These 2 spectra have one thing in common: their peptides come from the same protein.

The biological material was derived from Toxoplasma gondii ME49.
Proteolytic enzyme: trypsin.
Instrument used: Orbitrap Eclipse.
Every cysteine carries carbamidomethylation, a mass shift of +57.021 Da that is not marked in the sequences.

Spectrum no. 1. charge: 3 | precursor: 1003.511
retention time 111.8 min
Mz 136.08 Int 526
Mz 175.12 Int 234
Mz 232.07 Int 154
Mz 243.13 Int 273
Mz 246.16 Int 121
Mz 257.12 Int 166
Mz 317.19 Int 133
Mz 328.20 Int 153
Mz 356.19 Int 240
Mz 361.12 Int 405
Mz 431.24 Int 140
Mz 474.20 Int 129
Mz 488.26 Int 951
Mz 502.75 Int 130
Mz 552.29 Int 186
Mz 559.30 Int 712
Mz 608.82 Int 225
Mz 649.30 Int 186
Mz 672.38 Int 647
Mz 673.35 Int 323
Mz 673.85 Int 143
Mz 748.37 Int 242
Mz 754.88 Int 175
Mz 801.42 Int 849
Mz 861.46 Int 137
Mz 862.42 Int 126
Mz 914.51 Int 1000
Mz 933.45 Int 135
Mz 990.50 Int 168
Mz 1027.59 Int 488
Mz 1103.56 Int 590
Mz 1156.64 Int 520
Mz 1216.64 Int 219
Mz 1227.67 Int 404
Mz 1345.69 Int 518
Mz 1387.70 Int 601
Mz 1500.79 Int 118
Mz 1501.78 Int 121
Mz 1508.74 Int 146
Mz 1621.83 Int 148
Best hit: VGAGAPVYM[+15.9949]AAVLEYLCAEILELAGNAAR (confidence 99%)
Explained peaks: y1 +R = 175.12, y2 +A = 246.16, y3 +A = 317.19, y4 +N = 431.24, y5 +G = 488.26, y6 +A = 559.30, y7 +L = 672.38, y8 +E = 801.42, y9 +L = 914.51, y10 +I = 1027.59, y11 +E = 1156.64, y12 +A = 1227.67, y13 +C = 1387.70, y14 +L = 1500.79, b5 = 356.19, b9 = 862.42, b10 +A = 933.45, b12 +AV = 1103.56, b13 +L = 1216.64, b14 +E = 1345.69, b15 +Y = 1508.74, b16 +L = 1621.83, a5 = 328.20, internal CA = 232.07, internal LE = 243.13, internal NAA = 257.12, internal CAE = 361.12, internal LCAE = 474.20, internal PVYM[+15.9949]AA = 649.30, immonium Y = 136.08

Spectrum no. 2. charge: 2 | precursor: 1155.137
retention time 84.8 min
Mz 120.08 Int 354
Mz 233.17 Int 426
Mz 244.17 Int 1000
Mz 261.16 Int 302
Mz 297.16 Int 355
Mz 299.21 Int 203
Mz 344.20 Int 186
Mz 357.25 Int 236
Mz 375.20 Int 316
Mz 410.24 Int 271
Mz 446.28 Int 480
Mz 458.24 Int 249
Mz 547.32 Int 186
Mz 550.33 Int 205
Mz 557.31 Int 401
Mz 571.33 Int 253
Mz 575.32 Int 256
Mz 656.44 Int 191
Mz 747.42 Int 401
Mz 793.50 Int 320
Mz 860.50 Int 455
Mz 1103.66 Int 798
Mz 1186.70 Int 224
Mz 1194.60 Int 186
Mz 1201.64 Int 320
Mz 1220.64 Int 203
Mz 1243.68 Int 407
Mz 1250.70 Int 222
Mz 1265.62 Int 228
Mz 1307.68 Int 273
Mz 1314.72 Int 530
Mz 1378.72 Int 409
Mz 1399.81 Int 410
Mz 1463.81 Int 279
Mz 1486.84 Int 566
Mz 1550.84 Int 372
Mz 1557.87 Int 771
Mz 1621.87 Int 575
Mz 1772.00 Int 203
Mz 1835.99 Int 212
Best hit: FLGGVTIASGGVM[+15.9949]PNVHSVLLPK (confidence 99%)
Explained peaks: y2 +PK = 244.17, y3 +L = 357.25, y6 +SVL = 656.44, y7 +H = 793.50, y10 +PNV = 1103.66, y11 +M[+15.9949] = 1250.70, y14 +GGV = 1463.81, y15 +S = 1550.84, y16 +A = 1621.87, b2 +FL = 261.16, b4 +GG = 375.20, b6 +VT = 575.32, y11-CH4SO = 1186.70, y14-CH4SO = 1399.81, y15-CH4SO = 1486.84, y16-CH4SO = 1557.87, y18-CH4SO = 1772.00, b6-H2O = 557.31, a2 = 233.17, a6 = 547.32, immonium F = 120.08

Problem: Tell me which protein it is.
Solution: Histone H2A (TGME49_261250, A0A125YX75).

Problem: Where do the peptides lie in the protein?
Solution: VGAGAPVYMAAVLEYLCAEILELAGNAAR (97-125), FLGGVTIASGGVMPNVHSVLLPK (150-172).

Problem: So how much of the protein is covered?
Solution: Of the 180 residues in the protein, the peptides cover 52, or 29%.